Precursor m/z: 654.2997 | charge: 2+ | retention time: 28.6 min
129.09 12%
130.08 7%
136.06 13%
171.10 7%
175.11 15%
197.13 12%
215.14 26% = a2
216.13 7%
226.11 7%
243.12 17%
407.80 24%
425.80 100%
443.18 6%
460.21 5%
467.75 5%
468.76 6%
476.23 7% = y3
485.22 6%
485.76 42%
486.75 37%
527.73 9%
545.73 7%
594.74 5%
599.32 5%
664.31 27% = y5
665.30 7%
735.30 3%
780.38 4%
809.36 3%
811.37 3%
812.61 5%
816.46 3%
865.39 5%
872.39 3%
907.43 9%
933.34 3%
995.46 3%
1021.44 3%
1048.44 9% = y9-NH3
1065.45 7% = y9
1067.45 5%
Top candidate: EIANTDSTWDR
Confidence in the match: high
Mods: none
Formula: C54H82N16O22
Calculated mass: 1306.5790 Da
Mass error: +4.5 ppm
Matched intensity: 15%
Backbone bonds with an ion: 3 of 10
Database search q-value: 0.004
Source protein: Chaperonin GroEL 1 (groEL1, Q8NSS0)
Residues: 350-360
Protein's organism: Corynebacterium glutamicum

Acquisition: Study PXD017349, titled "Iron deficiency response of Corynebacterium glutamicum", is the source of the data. Sampled organism(s): Corynebacterium glutamicum ATCC 13032. Recorded for this sample: strain: ATCC 13032; genotype: wild type; material: cells; medium: glucose minimal medium; time: late exponential phase; treatment: regular iron; dose: 36 µM iron. Digestion: trypsin. Instrument: TripleTOF 6600.